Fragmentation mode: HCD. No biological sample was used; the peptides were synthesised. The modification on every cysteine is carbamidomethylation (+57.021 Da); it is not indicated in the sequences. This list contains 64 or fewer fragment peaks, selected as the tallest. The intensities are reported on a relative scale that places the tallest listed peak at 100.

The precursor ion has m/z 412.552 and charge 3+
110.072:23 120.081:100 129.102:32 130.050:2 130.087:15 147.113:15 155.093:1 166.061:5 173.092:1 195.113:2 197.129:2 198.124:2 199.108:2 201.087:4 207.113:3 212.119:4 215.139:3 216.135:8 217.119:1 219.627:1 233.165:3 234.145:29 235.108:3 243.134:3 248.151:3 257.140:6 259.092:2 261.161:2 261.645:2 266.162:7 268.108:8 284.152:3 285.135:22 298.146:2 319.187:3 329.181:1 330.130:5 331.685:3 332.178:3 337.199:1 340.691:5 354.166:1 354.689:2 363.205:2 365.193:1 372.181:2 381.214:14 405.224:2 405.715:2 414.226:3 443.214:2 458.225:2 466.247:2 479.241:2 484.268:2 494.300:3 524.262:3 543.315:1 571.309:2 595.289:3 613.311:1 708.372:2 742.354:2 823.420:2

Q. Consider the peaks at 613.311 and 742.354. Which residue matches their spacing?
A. The match is glutamate (E): gap 129.043, residue mass 129.043.

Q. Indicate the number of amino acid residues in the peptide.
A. Residues: 10.

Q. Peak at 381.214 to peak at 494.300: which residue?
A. A gap of 113.086 fits leucine or isoleucine (L/I), residue mass 113.084.

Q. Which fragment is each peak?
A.
110.072  immonium H
120.081  immonium F
129.102  y1-H2O
130.087  y1-NH3
147.113  y1
173.092  int(AE-CO)
201.087  int(AE)
207.113  int(FS-CO)
215.139  int(EL-CO)
216.135  y2-H2O
217.119  y2-NH3
233.165  int(LF-CO)
234.145  y2
235.108  int(FS)
243.134  int(EL)
257.140  a2
259.092  int(EE)
261.161  int(LF)
266.162  int(HK)
285.135  b2
329.181  int(KAE)
330.130  int(AEE)
337.199  int(HKA)
363.205  y3-H2O
381.214  y3
443.214  int(AEEL)
458.225  int(KAEE)
484.268  b4
494.300  y4
613.311  b5
742.354  b6
823.420  y7

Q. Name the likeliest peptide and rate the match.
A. FHKAEELFSK
Reliability: high, 99%

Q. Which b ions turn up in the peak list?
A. b2, b4, b5 and b6.

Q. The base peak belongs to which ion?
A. mz=120.081; ion=immonium F; description=the immonium ion of phenylalanine

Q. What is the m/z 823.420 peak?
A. m/z 823.420 is assigned as y7, that is, the last 7 residues (AEELFSK), charge 1+.

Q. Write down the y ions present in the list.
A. y1, y2, y3, y4 and y7.